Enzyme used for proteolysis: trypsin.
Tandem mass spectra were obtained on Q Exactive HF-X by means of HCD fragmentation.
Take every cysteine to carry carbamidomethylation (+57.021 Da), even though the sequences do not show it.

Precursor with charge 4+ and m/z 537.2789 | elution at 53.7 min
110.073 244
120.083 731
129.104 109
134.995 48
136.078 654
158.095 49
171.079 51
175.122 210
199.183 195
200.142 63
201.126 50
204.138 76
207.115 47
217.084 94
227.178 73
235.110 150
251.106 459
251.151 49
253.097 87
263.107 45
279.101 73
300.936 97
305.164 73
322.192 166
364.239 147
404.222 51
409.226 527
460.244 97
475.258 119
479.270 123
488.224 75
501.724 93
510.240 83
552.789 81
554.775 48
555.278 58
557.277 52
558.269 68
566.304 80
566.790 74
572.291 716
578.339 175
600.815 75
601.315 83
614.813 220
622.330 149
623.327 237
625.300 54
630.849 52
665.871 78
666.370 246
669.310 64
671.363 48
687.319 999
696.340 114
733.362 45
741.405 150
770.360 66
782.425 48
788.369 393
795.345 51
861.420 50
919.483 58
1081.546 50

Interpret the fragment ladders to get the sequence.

Precursor m/z 537.2789, charge 4+, neutral mass 2145.086 Da.

y-ion series, C-terminus onward, starting at 19.018 (water plus a proton):
y1 175.122: +156.104 = R
y2 322.192: +147.070 = F
y3 409.226: +87.034 = S
y4 572.291: +163.065 = Y
y5 687.319: +115.028 = D
y6 788.369: +101.050 = T
What is left from the last y ion to MH+: 1357.72 = a gap of unknown composition

b series, reading in from the N-terminus, initial value a proton (1.007):
b2 227.178: +226.171 = maybe L/I + L/I
b3 364.239: +137.061 = H
b4 479.270: +115.031 = D
b5 578.339: +99.069 = V
b6 741.405: +163.066 = Y

From b 741.405, y 788.369 and the neutral mass: 617.33 = a gap of unknown composition

Sequence with mass gaps: (226.171 Da)HDVY(617.33 Da)TDYSFR.

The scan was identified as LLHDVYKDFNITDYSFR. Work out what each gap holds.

LL weighs 226.168, for the gap of 226.171.
KDFNI weighs 617.317, for the gap of 617.33.
Its calculated mass is 2145.053 Da, and the precursor gives 2145.086.

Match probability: 99%
Interpreted peaks:
| m/z | ion |
|---|---|
| 687.319 | y5 |
| 120.083 | Imm-F |
| 572.291 | y4 |
| 136.078 | Imm-Y |
| 409.226 | y3 |
| 251.106 | int(YS) |
| 788.369 | y6 |
| 110.073 | Imm-H |
| 623.327 | b10++ |
| 614.813 | b10-NH3++ |
| 175.122 | y1 |
| 199.183 | a2 |
| 578.339 | b5 |
| 322.192 | y2 |
| 235.110 | int(SF) |
| 741.405 | b6 |
| 364.239 | b3 |
| 479.270 | b4 |
| 217.084 | int(TD) |
| 253.097 | int(HD) |
| 566.304 | b9++ |
| 279.101 | int(DY) |
| 305.164 | y2-NH3 |
| 227.178 | b2 |
| 770.360 | y6-H2O |
| 669.310 | y5-H2O |
| 158.095 | y1-NH3 |
| 207.115 | int(SF-CO) |
| 263.107 | int(DF) |